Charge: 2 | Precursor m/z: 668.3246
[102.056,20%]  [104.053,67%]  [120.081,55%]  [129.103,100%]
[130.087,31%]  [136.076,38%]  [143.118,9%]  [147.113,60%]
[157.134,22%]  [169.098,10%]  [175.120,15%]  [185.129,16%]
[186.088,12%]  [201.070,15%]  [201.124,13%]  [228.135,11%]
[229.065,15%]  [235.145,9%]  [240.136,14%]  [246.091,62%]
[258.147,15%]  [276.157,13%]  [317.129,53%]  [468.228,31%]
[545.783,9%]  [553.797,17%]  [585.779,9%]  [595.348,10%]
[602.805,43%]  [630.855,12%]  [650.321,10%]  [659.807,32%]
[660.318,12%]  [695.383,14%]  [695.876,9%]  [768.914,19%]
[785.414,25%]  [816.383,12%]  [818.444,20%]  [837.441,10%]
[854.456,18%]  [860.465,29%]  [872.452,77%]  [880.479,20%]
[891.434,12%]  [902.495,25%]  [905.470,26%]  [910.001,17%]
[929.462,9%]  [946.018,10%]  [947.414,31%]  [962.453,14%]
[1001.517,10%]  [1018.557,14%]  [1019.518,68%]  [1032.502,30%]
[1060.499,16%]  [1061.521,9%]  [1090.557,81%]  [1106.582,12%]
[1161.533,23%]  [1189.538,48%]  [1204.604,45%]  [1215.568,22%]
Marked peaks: none made
Proposed peptides: not identified

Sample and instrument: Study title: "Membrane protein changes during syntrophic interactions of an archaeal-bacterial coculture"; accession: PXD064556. The study covers Nitratidesulfovibrio vulgaris str. Hildenborough and Methanococcus maripaludis S2. The digesting enzyme was trypsin. The mass spectrometer used was Orbitrap Exploris 480, with HCD as the fragmentation method.